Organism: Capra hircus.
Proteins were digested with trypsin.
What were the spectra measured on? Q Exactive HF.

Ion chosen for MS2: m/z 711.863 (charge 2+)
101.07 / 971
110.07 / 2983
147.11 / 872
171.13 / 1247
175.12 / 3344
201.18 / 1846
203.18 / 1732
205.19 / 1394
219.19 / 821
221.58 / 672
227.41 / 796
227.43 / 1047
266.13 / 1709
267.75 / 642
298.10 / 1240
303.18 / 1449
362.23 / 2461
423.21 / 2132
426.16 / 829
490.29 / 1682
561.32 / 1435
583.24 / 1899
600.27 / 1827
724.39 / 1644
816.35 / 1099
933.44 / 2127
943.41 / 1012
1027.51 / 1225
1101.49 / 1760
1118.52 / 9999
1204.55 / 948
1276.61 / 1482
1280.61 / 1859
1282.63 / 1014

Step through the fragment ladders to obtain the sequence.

Taking the precursor at m/z 711.863 with its charge of 2+, we get a neutral mass of 1421.711 Da.

y ions in order from the C-terminus, measured from water plus a proton (19.018):
y1 175.12: +156.10 = R
y2 303.18: +128.06 = Q
y4 600.27: +297.09 = possibly C(+57.02) + H (order not shown)
y(n) 933.44: +333.17 = a gap (residues unknown)
Between the last y ion and the whole peptide (MH+): 489.28 = possibly A + N, or G + Q, after taking off the terminal +304.21 (order not shown)

The b ladder begins at 1.007 (a proton) and is read from the N-terminus:
b1 362.23: +361.22 = G with the terminal +304.21
b2 490.29: +128.06 = Q
b3 561.32: +71.03 = A
b4 724.39: +163.07 = Y

Joining the ladders at b 724.39 and y 600.27: 99.07 = V

So far the sequence reads [+304.2054]-GQAYV<297.09>QR, with masses in place of the unread parts.

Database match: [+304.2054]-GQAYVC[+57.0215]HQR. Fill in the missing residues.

297.09 = C[+57.0215]H (calculated 297.090)
The whole peptide comes to 1421.714 Da, against 1421.711 measured.

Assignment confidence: 0.99
Marked peaks: 101.07 [Q immonium], 110.07 [H immonium], 175.12 [y1], 303.18 [y2], 362.23 [b1], 423.21 [y3-NH3], 426.16 [internal-C[+57.0215]HQ], 490.29 [b2], 561.32 [b3], 583.24 [y4-NH3], 600.27 [y4], 724.39 [b4], 933.44 [y7]